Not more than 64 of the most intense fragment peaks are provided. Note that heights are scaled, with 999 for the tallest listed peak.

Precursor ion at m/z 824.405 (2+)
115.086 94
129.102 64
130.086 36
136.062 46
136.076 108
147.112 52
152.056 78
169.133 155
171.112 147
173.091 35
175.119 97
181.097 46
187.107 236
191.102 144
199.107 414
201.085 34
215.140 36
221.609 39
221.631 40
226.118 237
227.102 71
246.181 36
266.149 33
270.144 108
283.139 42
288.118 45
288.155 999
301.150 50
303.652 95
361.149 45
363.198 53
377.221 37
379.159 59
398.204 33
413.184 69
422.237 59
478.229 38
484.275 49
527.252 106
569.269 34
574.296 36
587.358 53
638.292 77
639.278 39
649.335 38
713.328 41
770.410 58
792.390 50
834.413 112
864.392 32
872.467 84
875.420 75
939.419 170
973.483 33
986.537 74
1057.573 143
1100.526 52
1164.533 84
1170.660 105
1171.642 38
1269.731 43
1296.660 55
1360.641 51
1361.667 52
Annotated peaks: {"288.155": "y3", "939.419": "b9", "191.102": "y2", "270.144": "y3-H2O", "527.252": "b5", "1164.533": "b11", "638.292": "int(PPAM[+15.9949]PQ)", "875.420": "b9-CH4SO", "413.184": "int(PPAM[+15.9949])", "422.237": "int(PQPV)", "1296.660": "b13-CH4SO", "1360.641": "b13", "301.150": "b3", "792.390": "b8", "484.275": "y5", "283.139": "b3-H2O", "639.278": "int(PEPPAM[+15.9949])", "173.091": "y2-H2O", "266.149": "int(PPA)", "398.204": "b4"}
Ranked matches:
#1 GGK[+58.0055]PEPPAM[+15.9949]PQPVPTA: 70%
#2 other: 30%
Observed mass: 1646.795 Da

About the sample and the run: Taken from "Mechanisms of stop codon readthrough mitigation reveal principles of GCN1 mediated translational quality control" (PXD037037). The study covers Caenorhabditis elegans and Homo sapiens. The proteins were cleaved with trypsin. Spectra were acquired by HCD fragmentation; the instrument was Q Exactive HF.